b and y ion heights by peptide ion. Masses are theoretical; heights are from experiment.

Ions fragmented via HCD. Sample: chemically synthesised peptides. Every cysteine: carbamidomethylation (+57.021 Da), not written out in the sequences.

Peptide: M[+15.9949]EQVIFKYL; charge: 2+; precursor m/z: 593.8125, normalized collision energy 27
132.10(15) y_1
277.09(60) b_2
295.17(95) y_2
342.21(2) y_5++
405.14(98) b_3
423.26(85) y_3
455.77(2) y_7++
504.21(100) b_4
528.27(22) b_8++
570.33(83) y_4
617.30(65) b_5
683.41(62) y_5
764.36(46) b_6
782.48(43) y_6
892.46(19) b_7
910.54(34) y_7
1039.58(12) y_8
1055.52(17) b_8

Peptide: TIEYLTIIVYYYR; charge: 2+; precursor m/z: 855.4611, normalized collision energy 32
175.12(8) y_1
215.14(42) b_2
344.18(42) b_3
501.25(8) y_3
507.24(19) b_4
620.33(7) b_5
664.31(31) y_4
763.38(28) y_5
876.46(71) y_6
989.55(45) y_7
1090.59(100) y_8
1203.68(54) y_9
1366.74(37) y_10
1495.78(55) y_11

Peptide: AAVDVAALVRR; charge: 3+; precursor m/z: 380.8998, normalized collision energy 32
143.08(25) b_2
175.12(33) y_1
242.15(3) b_3
272.19(3) y_4++
307.71(7) y_5++
331.22(1) y_2
343.23(21) y_6++
357.18(6) b_4
392.76(97) y_7++
430.29(6) y_3
450.27(100) y_8++
499.81(71) y_9++
535.33(26) y_10++
543.37(6) y_4
614.41(9) y_5
685.45(13) y_6
784.52(2) y_7
899.54(5) y_8

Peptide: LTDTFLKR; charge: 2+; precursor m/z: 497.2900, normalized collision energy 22
175.12(17) y_1
215.14(51) b_2
303.21(9) y_2
330.17(11) b_3
332.71(10) y_5++
390.22(54) y_6++
416.30(14) y_3
431.21(10) b_4
440.75(94) y_7++
563.37(22) y_4
578.28(5) b_5
664.41(30) y_5
691.37(4) b_6
779.44(100) y_6
819.46(2) b_7
880.49(32) y_7